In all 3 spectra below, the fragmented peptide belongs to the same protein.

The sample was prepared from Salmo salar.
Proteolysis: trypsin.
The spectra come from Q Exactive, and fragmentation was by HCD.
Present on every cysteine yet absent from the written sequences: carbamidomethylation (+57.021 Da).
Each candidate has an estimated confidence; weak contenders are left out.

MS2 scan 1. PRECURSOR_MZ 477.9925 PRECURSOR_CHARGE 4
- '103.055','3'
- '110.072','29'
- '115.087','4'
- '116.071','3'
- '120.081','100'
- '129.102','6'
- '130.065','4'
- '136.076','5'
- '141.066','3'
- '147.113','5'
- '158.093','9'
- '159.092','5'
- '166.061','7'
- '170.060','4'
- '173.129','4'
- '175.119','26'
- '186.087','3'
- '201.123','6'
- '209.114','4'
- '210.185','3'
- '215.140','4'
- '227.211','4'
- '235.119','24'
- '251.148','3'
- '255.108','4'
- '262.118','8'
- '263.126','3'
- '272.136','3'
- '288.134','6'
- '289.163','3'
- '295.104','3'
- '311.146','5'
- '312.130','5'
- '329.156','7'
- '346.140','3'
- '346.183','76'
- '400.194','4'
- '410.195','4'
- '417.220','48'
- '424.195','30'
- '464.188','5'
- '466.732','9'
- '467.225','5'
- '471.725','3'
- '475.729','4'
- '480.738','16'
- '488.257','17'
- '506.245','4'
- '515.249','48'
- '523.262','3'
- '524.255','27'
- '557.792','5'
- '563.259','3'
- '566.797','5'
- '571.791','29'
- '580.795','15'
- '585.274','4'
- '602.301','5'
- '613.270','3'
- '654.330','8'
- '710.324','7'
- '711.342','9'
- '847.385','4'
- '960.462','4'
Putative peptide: PHNDVFHISIFNAAGNR
Probability correct: 0.99
Other contenders: none
Peak annotations:
- 175.119: y1
- 289.163: y2
- 346.183: y3
- 417.220: y4
- 209.114: y4 2+
- 488.257: y5
- 602.301: y6
- 235.119: b2
- 464.188: b4
- 563.259: b5
- 710.324: b6
- 847.385: b7
- 424.195: b7 2+
- 960.462: b8
- 480.738: b8 2+
- 524.255: b9 2+
- 580.795: b10 2+
- 654.330: b11 2+
- 158.093: y1-NH3
- 272.136: y2-NH3
- 329.156: y3-NH3
- 400.194: y4-NH3
- 585.274: y6-NH3
- 466.732: y9-NH3 2+
- 515.249: b9-H2O 2+
- 571.791: b10-H2O 2+
- 173.129: int(IS-CO)
- 186.087: int(NA)
- 201.123: int(IS)
- 251.148: int(HI)
- 262.118: int(FN)
- 110.072: imm H
- 120.081: imm F

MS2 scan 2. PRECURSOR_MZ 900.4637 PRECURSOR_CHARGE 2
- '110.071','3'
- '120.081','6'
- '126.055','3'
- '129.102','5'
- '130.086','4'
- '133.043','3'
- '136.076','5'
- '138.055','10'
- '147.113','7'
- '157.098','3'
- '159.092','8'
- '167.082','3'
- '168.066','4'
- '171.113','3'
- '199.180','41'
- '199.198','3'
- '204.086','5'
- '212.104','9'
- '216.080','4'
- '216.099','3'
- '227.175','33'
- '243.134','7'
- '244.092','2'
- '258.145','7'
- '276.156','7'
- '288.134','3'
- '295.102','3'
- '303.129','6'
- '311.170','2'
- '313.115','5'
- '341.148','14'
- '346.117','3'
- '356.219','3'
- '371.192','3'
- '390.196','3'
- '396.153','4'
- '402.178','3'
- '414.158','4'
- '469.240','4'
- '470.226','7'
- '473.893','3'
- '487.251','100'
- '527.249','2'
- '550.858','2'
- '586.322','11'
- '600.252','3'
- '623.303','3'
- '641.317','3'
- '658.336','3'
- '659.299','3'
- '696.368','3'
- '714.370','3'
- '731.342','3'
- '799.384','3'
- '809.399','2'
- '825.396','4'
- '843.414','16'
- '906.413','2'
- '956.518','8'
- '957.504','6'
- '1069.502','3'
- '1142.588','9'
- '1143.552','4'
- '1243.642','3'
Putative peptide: LLESNTWIEQVPNEK
Probability correct: 0.99
Other contenders: none
Peak annotations:
- 147.113: y1
- 276.156: y2
- 390.196: y3
- 487.251: y4
- 586.322: y5
- 714.370: y6
- 843.414: y7
- 956.518: y8
- 1142.588: y9
- 1243.642: y10
- 227.175: b2
- 356.219: b3
- 658.336: b6
- 957.504: b8
- 129.102: y1-H2O
- 130.086: y1-NH3
- 258.145: y2-H2O
- 469.240: y4-H2O
- 470.226: y4-NH3
- 696.368: y6-H2O
- 825.396: y7-H2O
- 641.317: b6-NH3
- 1069.502: b9-NH3
- 199.180: a2
- 212.104: int(PN)
- 216.099: int(NT)
- 243.134: int(LE)
- 244.092: int(NE)
- 288.134: int(TW)
- 303.129: int(SNT)
- 311.170: int(VPN)
- 341.148: int(PNE)
- 371.192: int(IEQ)
- 402.178: int(NTW)
- 159.092: imm W

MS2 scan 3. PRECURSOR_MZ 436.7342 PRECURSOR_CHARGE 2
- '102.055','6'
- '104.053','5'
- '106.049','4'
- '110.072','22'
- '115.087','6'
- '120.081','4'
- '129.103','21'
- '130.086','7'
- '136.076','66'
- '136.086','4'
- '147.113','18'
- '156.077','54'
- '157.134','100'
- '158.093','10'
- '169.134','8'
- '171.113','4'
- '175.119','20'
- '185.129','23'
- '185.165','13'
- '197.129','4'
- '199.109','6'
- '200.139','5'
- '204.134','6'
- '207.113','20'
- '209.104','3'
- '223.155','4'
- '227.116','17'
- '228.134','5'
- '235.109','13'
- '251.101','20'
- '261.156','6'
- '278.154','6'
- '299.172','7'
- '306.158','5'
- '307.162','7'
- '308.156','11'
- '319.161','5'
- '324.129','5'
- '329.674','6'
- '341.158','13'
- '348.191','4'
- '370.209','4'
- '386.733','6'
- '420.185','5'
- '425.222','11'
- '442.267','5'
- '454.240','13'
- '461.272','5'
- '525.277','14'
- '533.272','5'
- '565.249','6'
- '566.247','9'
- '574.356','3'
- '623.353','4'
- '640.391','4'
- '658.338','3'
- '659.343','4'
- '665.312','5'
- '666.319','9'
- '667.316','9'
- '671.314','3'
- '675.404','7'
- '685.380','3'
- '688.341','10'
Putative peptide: AIYALNAH
Probability correct: 0.99
Other contenders: none
Peak annotations:
- 156.077: y1
- 227.116: y2
- 341.158: y3
- 454.240: y4
- 525.277: y5
- 688.341: y6
- 185.129: b2
- 348.191: b3
- 209.104: y2-H2O
- 324.129: y3-NH3
- 671.314: y6-NH3
- 157.134: a2
- 200.139: int(LN-CO)
- 207.113: int(YA-CO)
- 228.134: int(LN)
- 235.109: int(YA)
- 299.172: int(ALN)
- 370.209: int(ALNA)
- 110.072: imm H
- 136.076: imm Y

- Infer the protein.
  Complement C4 (LOC106573398, A0ABM3EVL7).